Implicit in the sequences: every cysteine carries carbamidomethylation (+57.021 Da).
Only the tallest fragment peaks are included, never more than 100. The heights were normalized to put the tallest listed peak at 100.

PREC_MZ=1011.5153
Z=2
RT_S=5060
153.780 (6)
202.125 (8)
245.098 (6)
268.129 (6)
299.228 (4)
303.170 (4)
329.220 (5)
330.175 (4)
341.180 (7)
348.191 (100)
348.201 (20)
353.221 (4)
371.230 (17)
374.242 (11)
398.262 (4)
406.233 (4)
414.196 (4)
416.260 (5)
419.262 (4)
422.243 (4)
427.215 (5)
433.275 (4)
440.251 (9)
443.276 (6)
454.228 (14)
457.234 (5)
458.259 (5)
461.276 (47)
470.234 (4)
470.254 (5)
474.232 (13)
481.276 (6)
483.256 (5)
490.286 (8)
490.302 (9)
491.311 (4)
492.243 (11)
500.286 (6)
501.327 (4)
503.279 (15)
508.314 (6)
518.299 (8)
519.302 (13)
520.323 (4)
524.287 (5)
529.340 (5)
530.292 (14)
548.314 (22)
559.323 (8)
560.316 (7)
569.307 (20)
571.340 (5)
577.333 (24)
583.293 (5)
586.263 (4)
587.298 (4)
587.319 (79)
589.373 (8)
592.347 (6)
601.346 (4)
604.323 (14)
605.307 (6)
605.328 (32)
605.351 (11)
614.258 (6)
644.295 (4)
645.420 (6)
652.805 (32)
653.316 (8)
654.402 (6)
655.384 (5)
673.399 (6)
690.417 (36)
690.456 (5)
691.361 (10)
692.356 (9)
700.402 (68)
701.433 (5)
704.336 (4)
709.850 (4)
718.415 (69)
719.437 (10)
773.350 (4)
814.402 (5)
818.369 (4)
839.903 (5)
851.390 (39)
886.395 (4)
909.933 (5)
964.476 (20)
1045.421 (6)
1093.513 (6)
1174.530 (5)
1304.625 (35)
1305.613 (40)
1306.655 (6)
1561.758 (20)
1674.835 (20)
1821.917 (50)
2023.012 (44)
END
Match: TVFISGLPNELCSTENLK, firm, 99%
Chemical formula: C88H144N22O30S
Explained intensity: 61%
Bonds covered: 13 of 17
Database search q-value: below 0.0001
Protein match: Calcium permeable stress-gated cation channel 1 (SPAC2G11.09, Q09809)
Species: Schizosaccharomyces pombe
Observed mass: 2021.016 Da
Residues whose order the peaks leave open: T1-V2, P8-N9, N16-K18
Assigned peaks: 374.242 is y3; 503.279 is y4; 604.323 is y5; 691.361 is y6; 851.390 is y7; 964.476 is y8; 1093.513 is y9; 1304.625 is y11; 652.805 is y11 2+; 1561.758 is y14; 1674.835 is y15; 1821.917 is y16; 348.191 is b3; 461.276 is b4; 548.314 is b5; 605.328 is b6; 718.415 is b7; 587.298 is y5-NH3; 644.295 is y11-NH3 2+; 330.175 is b3-H2O; 530.292 is b5-H2O; 587.319 is b6-H2O; 700.402 is b7-H2O; 577.333 is a6; 690.417 is a7; 371.230 is internal-ISGL; 454.228 is internal-LPNE; 614.258 is internal-PNELC

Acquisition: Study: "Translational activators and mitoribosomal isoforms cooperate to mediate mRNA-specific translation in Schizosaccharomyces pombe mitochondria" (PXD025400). organism=Schizosaccharomyces pombe 927. Recorded for this sample: material: mitochondria; extract: anti-cMyc immunoprecipitate. Proteolysis was carried out with trypsin. MS instrument: timsTOF Pro.